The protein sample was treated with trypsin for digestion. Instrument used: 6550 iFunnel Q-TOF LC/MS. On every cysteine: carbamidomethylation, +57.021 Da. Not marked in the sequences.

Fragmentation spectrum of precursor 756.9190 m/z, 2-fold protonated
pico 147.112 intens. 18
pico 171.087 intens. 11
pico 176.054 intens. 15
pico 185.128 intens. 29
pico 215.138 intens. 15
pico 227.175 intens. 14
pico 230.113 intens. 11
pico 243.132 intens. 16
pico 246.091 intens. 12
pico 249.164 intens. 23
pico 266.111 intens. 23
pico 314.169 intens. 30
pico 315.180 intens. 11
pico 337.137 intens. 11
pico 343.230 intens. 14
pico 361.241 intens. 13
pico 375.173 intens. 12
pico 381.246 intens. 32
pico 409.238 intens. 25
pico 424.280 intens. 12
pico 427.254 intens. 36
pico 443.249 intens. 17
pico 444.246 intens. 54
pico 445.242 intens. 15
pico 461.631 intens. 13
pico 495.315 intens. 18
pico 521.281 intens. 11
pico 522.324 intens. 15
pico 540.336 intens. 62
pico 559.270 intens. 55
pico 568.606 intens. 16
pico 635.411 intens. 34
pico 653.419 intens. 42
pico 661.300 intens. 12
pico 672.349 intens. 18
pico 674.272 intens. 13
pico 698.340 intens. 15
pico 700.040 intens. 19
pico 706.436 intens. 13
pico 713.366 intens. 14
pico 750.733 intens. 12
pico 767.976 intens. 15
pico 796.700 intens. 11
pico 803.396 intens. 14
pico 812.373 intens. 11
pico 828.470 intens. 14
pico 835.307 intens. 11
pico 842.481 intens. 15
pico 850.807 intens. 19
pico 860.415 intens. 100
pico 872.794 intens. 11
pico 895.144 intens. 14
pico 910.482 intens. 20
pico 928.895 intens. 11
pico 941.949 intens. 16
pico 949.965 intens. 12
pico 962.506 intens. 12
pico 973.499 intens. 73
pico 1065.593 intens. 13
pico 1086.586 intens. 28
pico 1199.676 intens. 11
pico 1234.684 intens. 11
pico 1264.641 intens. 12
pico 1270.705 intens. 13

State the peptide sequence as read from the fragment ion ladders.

For precursor m/z 756.9190 and charge 2+: neutral mass 1511.823 Da.

The y-ion series, read from the C-terminus, with a start of 19.018 (water plus a proton):
y1 147.112: +128.094 = K
y? 444.246: +297.134 = a stretch that the mass alone does not identify
y? 559.270: +115.024 = D
y? 672.349: +113.079 = L/I
y? 803.396: +131.047 = M
y? 860.415: +57.019 = G
y? 973.499: +113.084 = L/I
y? 1086.586: +113.087 = L/I
y? 1199.676: +113.090 = L/I
y? 1270.705: +71.029 = A
Gap from the last y ion to MH+: 242.13 = a gap that may be E + L/I, or K + N (this step gives no order)

b series, read from the N-terminus, starting from a proton (1.007):
b2 243.132: +242.125 = a gap that may be E + L/I, or K + N (this step gives no order)
b3 314.169: +71.037 = A
b4 427.254: +113.085 = L/I
b5 540.336: +113.082 = L/I
b6 653.419: +113.083 = L/I

These singly charged ions give only part of the sequence: {242.125}ALLLGMLD{297.134}K. L stands for leucine or isoleucine, which have the same mass.

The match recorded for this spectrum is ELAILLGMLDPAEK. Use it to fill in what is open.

242.125 Da is EL, whose residues add up to 242.127.
297.134 Da is PAE, whose residues add up to 297.132.
The peptide's calculated mass is 1511.827 Da.

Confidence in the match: near certain
Ion assignments:
147.112  y1
185.128  int LA
215.138  a2
227.175  int IL
243.132  b2
314.169  b3
409.238  b4-H2O
427.254  b4
444.246  y4
522.324  b5-H2O
540.336  b5
559.270  y5
635.411  b6-H2O
653.419  b6
672.349  y6
803.396  y7
860.415  y8
973.499  y9
1086.586  y10
1199.676  y11
1270.705  y12